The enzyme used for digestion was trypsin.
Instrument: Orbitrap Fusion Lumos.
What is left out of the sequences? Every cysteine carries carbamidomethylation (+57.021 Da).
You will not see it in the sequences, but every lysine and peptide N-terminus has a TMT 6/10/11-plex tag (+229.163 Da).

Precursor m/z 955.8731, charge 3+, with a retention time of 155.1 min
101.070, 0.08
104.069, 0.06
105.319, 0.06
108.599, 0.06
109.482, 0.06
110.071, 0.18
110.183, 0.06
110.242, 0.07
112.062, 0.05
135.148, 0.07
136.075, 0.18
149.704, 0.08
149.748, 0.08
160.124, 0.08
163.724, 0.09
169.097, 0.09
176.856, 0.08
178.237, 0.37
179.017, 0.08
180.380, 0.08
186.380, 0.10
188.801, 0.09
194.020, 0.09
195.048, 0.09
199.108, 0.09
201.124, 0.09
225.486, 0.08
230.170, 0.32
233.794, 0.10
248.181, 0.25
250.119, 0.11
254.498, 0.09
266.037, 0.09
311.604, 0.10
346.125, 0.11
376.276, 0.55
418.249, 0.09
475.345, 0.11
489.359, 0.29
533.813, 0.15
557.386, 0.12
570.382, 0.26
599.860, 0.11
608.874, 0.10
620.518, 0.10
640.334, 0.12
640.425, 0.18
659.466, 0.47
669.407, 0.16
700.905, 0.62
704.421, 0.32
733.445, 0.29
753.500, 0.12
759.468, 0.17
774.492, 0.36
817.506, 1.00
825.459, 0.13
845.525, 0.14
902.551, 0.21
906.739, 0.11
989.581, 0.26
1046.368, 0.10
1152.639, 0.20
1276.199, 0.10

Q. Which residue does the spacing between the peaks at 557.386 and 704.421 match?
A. The spacing of 147.035 matches methionine (M) with oxidation, whose residue mass is 147.035.

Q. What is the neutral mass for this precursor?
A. 2864.597 Da, obtained as 3 × (m/z − 1.00728).

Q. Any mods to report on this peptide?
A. Yes, this peptide has oxidation on M4 and deamidation on N19.

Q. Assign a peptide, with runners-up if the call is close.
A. {"IITM[+15.9949]LPTSINAIEAYSGAN[+0.9840]GILK": "99%"}

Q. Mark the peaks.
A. 136.075 [immonium Y], 230.170 [whole tag], 376.276 [y1], 489.359 [y2], 557.386 [b3], 640.425 [b4-CH4SO], 659.466 [y4], 704.421 [b4], 774.492 [y5], 817.506 [b5], 845.525 [y6], 902.551 [y7], 989.581 [y8], 1152.639 [y9]

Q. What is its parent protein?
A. 3-hydroxyisobutyrate dehydrogenase (HIBADH, A0ABI7XB76), residues 99 to 121.

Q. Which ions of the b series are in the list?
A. b3, b4 and b5.